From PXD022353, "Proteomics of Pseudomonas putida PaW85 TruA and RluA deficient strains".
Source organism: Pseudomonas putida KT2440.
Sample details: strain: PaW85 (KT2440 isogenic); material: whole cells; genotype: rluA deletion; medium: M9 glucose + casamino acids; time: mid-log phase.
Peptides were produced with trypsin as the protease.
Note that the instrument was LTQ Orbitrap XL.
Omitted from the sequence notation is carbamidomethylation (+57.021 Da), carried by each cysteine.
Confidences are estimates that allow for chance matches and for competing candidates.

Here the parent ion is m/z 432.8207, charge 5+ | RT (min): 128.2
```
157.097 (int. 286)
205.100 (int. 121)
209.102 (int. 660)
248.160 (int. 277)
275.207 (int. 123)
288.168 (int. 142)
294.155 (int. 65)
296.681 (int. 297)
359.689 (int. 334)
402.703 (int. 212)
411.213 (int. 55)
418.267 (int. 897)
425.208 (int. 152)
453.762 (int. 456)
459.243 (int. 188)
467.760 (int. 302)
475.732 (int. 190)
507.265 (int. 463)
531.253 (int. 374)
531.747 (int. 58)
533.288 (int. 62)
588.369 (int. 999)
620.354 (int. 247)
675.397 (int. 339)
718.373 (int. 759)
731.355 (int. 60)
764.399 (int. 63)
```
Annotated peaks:
mz,ion
209.102,b2
275.207,y2
359.689,y6²⁺
402.703,b8-NH3²⁺
411.213,b8²⁺
425.208,y7²⁺
459.243,b9-NH3²⁺
467.760,b9²⁺
475.732,y8²⁺
531.253,y9-H2O²⁺
531.747,y9-NH3²⁺
533.288,y4
718.373,y6
Putative IDs:
1. AHAGKLENIFETMGQEEKK (0.90)
Calculated mass: 2159.0681 Da
Precursor mass error: -0.5 ppm
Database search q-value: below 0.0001
Organism: Pseudomonas putida
Probable second peptide in the scan: GVHVNLSGIGLTK/3 at m/z 432.25, with b2 157.097, y2 248.160, b3 294.155, y4 418.267, b5 507.265, y6 588.369, y7 675.397, b8 764.399